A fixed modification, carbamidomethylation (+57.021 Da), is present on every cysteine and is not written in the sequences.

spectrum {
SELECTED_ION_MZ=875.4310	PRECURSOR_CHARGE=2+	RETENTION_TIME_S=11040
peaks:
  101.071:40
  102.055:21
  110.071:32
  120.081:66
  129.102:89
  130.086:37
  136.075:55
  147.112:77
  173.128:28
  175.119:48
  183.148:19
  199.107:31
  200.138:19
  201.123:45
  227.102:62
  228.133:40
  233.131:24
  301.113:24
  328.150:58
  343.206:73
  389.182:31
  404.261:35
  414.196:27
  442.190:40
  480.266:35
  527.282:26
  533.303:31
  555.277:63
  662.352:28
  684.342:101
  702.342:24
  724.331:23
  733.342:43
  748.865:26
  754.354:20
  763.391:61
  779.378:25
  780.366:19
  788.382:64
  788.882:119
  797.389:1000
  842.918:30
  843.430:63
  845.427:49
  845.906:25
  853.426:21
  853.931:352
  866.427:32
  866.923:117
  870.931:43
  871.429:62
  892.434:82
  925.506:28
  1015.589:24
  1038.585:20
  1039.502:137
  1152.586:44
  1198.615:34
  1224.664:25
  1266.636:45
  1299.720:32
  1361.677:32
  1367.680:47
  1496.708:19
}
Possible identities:
1) [+43.0058]-LPETNLFETEETRK | 99%
Modifications: carbamylation on the N-terminus
Monoisotopic mass: 1748.8581 Da
Matched intensity: 64%
Taxon: Homo sapiens
Residues the ladder does not order: T12-R13
Peak assignments: 102.055 [Imm-E], 120.081 [Imm-F], 129.102 [a1], 130.086 [y1-NH3], 147.112 [y1], 199.107 [PE-CO internal], 200.138 [NL-CO internal], 227.102 [PE internal], 228.133 [NL internal], 328.150 [PET internal], 404.261 [y3], 442.190 [PETN internal], 533.303 [y4], 555.277 [PETNL internal], 662.352 [y5], 684.342 [y11++], 702.342 [PETNLF internal], 748.865 [y12++], 763.391 [y6], 788.382 [y13-H2O++], 788.882 [y13-NH3++], 797.389 [y13++], 866.427 [precursor-H2O++], 866.923 [precursor-NH3++], 892.434 [y7], 1039.502 [y8], 1152.586 [y9], 1266.636 [y10], 1367.680 [y11], 1496.708 [y12]

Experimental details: Sample species: Homo sapiens. Sample details: material: cell line; strain: 59M. Digestion was done with trypsin. MS/MS fragmentation: HCD.